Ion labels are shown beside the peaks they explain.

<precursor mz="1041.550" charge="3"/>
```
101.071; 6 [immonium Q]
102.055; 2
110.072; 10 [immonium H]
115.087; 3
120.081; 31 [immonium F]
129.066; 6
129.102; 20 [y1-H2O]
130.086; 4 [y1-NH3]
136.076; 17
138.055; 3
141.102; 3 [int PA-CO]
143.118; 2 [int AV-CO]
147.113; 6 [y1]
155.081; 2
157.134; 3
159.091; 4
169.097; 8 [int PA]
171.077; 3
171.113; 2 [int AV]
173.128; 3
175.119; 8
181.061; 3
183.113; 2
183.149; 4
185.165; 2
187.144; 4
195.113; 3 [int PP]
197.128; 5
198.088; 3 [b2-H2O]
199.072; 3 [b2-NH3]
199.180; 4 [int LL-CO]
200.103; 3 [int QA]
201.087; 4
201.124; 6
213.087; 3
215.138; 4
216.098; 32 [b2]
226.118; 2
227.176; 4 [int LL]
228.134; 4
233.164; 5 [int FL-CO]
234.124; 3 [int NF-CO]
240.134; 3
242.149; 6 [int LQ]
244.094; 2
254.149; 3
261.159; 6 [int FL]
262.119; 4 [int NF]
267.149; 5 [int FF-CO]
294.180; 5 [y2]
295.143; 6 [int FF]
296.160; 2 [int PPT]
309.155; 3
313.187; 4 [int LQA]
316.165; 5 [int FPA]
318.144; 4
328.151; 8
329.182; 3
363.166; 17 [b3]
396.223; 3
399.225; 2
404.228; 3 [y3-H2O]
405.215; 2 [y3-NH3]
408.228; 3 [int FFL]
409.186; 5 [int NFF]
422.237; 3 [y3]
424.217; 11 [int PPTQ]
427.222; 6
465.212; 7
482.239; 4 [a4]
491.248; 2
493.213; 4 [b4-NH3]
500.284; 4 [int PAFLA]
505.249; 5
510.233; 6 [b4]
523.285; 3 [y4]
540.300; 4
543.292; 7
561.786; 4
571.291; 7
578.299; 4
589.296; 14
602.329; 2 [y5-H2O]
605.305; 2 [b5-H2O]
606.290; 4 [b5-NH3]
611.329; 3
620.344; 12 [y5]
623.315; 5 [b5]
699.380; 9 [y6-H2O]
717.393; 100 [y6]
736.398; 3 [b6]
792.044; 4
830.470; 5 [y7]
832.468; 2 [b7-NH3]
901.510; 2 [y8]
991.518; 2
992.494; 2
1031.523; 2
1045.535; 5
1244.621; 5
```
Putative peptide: TNFFLLLQAVNSHC(+57.02)FPAFLAIPPTQFK as its M+1 isotope
Conf.: 90%
Chemical formula: C150H221N35O36S
Theoretical neutral mass: 3120.6259 Da
Matched intensity: 66%
Bonds covered: 13 of 26
Protein: Exportin-1 (XPO1, O14980)
Organism: Homo sapiens
Neutral mass: 3121.628 Da (M+1 peak)
Order not fixed by the main ion series: T1-N2, L7-L19

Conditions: Origin (species): Homo sapiens. Sample details: material: primary fibroblasts; treatment: untreated control; extract: cytoplasmic fraction; method: LC-MS/MS data-dependent, Q Exactive, label-free. The protease here was trypsin. Acquired with HCD fragmentation.